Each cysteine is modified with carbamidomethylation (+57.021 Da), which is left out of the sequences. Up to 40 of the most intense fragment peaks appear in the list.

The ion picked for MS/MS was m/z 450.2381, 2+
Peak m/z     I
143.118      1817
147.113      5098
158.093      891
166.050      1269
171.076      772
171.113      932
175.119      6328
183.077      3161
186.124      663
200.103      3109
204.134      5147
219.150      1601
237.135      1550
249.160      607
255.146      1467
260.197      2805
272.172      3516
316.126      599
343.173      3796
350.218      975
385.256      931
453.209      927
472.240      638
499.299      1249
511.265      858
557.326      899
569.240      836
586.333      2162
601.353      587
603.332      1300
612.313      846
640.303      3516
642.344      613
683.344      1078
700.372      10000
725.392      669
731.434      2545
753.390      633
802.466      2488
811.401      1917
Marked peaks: y1-NH3 at 158.093, y1 at 175.119, b2-NH3 at 183.077, b2 at 200.103, y2-NH3 at 255.146, y2 at 272.172, internal NSN at 316.126, y3 at 385.256, y4 at 499.299, y5 at 586.333, y6-NH3 at 683.344, y6 at 700.372, y7-NH3 at 811.401
Likeliest peptide: AQNSNLPR, 0.99
Formula: C36H62N14O13; Theoretical neutral mass: 898.4621 Da; Share of listed intensity explained: 45%; Bonds covered: 6 of 7; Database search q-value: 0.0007; Protein: RCG28487 (Gbp7, A6HW64); Residues: 214-221; Protein's organism: Rattus norvegicus; Measured neutral mass: 898.462 Da
Likely interfering peptide: RADPAELK (2+), giving y1 at 147.113, y2 at 260.197, b3 at 343.173, b5 at 511.265, y5 at 557.326, b6 at 640.303, b7 at 753.390

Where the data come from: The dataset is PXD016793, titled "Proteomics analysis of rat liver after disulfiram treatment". The sample was taken from Rattus norvegicus. The study asks how long-term dietary disulfiram changes the liver proteome in relation to its anti-obesity effects. Male Sprague-Dawley rats were fed standard diet alone or supplemented with a low or high dose of disulfiram for 12 weeks (8 per group). Livers were analysed by label-free proteomics. Proteins were cut into peptides with trypsin. Measured on Q Exactive (HCD).